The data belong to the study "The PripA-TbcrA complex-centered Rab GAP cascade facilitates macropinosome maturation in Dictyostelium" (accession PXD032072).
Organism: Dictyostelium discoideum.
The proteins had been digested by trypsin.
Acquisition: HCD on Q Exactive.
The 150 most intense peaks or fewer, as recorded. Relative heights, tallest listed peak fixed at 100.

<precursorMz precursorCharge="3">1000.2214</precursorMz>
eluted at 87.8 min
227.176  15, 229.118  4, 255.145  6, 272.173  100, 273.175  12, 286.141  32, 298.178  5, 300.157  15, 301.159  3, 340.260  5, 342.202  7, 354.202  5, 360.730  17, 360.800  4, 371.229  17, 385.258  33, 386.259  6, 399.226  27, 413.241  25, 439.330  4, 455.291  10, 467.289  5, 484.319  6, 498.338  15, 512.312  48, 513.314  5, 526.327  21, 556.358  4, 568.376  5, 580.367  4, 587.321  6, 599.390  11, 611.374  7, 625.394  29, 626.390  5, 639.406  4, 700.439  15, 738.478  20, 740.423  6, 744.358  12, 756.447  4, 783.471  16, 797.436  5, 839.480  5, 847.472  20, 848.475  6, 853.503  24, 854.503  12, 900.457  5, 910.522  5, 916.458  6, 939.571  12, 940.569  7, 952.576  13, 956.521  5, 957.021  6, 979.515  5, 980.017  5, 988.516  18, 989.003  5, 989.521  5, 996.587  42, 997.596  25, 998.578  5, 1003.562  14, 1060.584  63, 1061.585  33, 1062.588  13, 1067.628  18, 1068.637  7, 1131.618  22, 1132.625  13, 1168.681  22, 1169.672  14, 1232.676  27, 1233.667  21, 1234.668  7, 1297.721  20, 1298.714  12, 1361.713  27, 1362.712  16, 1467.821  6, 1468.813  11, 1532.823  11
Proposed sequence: VADLLLLDVAPLSM[+15.9949]GLETAGGVM[+15.9949]TTLIPR, probability 50%; alternatively VADILLLDVAPLSM[+15.9949]GLETAGGVM[+15.9949]TTLIPR, probability 50%
Observed mass: 2997.642 Da
Peak annotations (best match):
- 272.17: y2 +PR
- 385.26: y3 +I
- 498.34: y4 +L
- 599.39: y5 +T
- 700.44: y6 +T
- 847.47: y7 +M[+15.9949]
- 1003.56: y9 +GV
- 1060.58: y10 +G
- 1131.62: y11 +A
- 1232.68: y12 +T
- 1361.71: y13 +E
- 988.52: y19^2
- 286.14: b3 +VAD
- 399.23: b4 +L
- 512.31: b5 +L
- 625.39: b6 +L
- 738.48: b7 +L
- 853.50: b8 +D
- 952.58: b9 +V
- 1467.82: b14
- 255.15: y2-17
- 783.47: y7-64
- 939.57: y9-64
- 996.59: y10-64
- 1067.63: y11-64
- 1297.72: y13-64
- 956.52: y19-64^2
- 979.52: y19-18^2
- 371.23: a4
- 227.18: internal LL
- 229.12: internal DL
- 298.18: internal PLS
- 300.16: internal ADL
- 340.26: internal LLL
- 342.20: internal DLL
- 413.24: internal ADLL
- 455.29: internal DLLL
- 273.18: y2 13C
- 301.16: internal ADL 13C
- 386.26: y3 13C
- 513.31: b5 13C
- 848.48: y7 13C
- 854.50: b8 13C
- 940.57: y9-64 13C
- 957.02: y19-64^2 13C
- 980.02: y19-18^2 13C
- 997.60: y10-64 13C
- 1061.59: y10 13C
- 1062.59: y10 13C2
- 1068.64: y11-64 13C
- 1132.63: y11 13C
- 1298.71: y13-64 13C
- 1362.71: y13 13C